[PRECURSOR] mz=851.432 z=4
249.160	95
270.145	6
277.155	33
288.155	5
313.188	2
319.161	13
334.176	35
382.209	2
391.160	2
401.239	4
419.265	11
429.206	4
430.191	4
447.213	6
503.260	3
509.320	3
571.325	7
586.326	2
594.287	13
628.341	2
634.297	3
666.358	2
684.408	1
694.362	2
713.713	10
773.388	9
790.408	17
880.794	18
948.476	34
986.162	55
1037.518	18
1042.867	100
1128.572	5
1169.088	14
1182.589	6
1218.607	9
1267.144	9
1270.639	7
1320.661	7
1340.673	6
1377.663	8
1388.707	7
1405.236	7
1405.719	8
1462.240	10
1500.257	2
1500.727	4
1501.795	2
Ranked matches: {"YLGINSDGLVVGRSDAIGPREQWEPVFQDGK": 0.60}
Observed mass: 3401.699 Da
Identified fragments:
1042.87	y29^3+
249.16	a2
986.16	b27^3+
334.18	b3
277.16	b2
880.79	y24^3+
790.41	y7
319.16	y3
594.29	y5
773.39	y7-NH3
1405.24	b26^2+
1320.66	y24^2+
447.21	y4
430.19	y4-NH3
1500.73	y12-H2O
429.21	y4-H2O
391.16	internal FQD

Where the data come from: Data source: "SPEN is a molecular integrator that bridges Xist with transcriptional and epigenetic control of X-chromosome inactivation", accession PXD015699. The sample was taken from Mus musculus. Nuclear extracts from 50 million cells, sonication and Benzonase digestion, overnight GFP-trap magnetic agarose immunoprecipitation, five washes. Enzyme: trypsin. Spectra from Q Exactive HF-X, fragmentation method HCD.